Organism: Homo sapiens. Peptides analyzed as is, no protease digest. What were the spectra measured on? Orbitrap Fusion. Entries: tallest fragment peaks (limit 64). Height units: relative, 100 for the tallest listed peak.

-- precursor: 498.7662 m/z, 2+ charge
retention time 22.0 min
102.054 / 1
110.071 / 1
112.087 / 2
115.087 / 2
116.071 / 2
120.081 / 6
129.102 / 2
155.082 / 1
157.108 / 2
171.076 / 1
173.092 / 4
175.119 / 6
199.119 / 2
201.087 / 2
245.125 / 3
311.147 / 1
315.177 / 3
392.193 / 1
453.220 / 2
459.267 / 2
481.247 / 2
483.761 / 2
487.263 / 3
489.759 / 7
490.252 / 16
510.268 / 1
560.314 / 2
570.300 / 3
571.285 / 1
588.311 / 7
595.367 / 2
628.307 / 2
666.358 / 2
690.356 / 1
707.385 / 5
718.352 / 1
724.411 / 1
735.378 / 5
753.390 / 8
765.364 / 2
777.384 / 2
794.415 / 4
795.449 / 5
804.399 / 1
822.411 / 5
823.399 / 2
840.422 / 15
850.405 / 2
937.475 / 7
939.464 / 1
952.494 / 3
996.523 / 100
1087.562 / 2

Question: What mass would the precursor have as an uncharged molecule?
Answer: Mass (neutral) 995.518 Da, computed as (m/z − 1.00728) × 2.

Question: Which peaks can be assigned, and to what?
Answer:
mz,ion
175.119,y1 +R
510.268,y4 +TFS
666.358,y6 +GV
753.390,y7 +S
840.422,y8 +S
487.263,b5
588.311,b6 +T
735.378,b7 +F
822.411,b8 +S
157.108,y1-H2O
245.125,y2-NH3
392.193,y3-NH3
823.399,y8-NH3
570.300,b6-H2O
571.285,b6-NH3
718.352,b7-NH3
804.399,b8-H2O
459.267,a5
560.314,a6
707.385,a7
794.415,a8
489.759,precursor-H2O^2+
490.252,precursor-NH3^2+
996.523,precursor
112.087,imm(R-NH3)
120.081,imm(F)

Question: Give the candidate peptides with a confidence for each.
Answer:
* RSSGVTFSR (confidence 0.99)

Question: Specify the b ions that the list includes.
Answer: b5, b6, b7 and b8.

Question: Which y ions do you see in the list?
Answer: y1, y4, y6, y7 and y8.

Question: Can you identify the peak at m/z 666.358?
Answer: The ion observed at m/z 666.358 is y6. It represents the last 6 residues (GVTFSR), charge 1+.

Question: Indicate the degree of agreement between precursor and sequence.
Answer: theoretical_mz=498.7647; error=+3.0 ppm.